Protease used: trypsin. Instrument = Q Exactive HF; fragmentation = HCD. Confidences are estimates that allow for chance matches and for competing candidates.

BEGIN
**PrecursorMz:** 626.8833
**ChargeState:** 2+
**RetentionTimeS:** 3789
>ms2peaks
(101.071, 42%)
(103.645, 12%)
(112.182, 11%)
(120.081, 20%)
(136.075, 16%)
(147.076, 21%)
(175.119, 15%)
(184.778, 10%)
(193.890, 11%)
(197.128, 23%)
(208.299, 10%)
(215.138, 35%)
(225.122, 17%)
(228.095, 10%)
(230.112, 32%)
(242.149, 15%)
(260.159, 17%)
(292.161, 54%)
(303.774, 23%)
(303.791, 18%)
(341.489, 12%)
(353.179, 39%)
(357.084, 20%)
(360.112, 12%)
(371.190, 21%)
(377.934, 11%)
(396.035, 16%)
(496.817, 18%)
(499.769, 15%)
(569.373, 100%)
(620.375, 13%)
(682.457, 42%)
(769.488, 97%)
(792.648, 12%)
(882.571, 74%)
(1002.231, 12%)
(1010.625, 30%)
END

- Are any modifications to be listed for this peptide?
  Modifications to report: none.

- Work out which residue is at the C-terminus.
  Arginine (R)

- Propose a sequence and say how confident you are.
  1. ELQLSIPVVVR [firm, 99%]

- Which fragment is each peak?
  175.119: y1, 569.373: y5, 682.457: y6, 769.488: y7, 882.571: y8, 1010.625: y9, 371.190: b3, 496.817: y9-H2O²⁺, 225.122: b2-H2O, 353.179: b3-H2O, 215.138: a2, 197.128: int(PV), 242.149: int(LQ), 101.071: Q immonium